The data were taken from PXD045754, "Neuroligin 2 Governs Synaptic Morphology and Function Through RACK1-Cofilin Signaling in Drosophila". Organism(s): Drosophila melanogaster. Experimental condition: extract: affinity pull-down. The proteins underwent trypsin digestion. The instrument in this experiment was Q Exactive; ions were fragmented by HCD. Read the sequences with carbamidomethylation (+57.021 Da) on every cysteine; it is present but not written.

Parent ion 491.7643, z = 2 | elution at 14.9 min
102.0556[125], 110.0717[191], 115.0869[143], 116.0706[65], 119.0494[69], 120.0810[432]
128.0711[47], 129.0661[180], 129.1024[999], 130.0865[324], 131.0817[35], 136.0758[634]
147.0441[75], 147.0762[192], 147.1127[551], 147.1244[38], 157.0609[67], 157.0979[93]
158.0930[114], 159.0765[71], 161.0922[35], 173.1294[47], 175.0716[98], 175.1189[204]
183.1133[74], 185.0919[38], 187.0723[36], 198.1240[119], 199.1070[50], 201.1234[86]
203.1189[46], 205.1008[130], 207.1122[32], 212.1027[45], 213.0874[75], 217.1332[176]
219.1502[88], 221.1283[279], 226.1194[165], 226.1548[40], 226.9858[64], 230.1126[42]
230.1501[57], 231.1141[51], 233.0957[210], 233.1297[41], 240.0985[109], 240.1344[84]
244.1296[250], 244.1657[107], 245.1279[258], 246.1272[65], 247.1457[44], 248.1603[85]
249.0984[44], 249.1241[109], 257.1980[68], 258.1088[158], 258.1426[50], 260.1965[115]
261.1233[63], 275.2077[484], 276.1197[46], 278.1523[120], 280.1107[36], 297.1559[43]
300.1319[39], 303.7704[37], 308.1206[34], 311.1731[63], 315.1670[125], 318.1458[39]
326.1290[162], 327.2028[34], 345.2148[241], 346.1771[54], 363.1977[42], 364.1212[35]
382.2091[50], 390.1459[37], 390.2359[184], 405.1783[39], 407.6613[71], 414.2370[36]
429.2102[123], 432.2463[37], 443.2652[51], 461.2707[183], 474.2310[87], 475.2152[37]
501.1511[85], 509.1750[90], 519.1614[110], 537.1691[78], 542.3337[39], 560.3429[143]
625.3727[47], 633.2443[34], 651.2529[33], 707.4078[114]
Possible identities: {"SSTFVAN(+0.98)KK": "secure"}
Chemical formula: C43H71N11O15
Calculated monoisotopic mass: 981.5131 Da
Error: +1.0 ppm
Matched intensity: 36%
Backbone bonds with an ion: 7 of 8
Neutral mass: 981.514 Da
Stretches of unproven order: none
Fragment annotation:
120.08  F immonium
129.10  y1-H2O
130.09  y1-NH3
147.08  a2
147.11  y1
157.06  b2-H2O
175.07  b2
257.20  y2-H2O
258.11  b3-H2O
275.21  y2
276.12  b3
315.17  internal-AN(+0.98)K
390.24  y3
405.18  b4-H2O
414.24  internal-VAN(+0.98)K
461.27  y4
560.34  y5
707.41  y6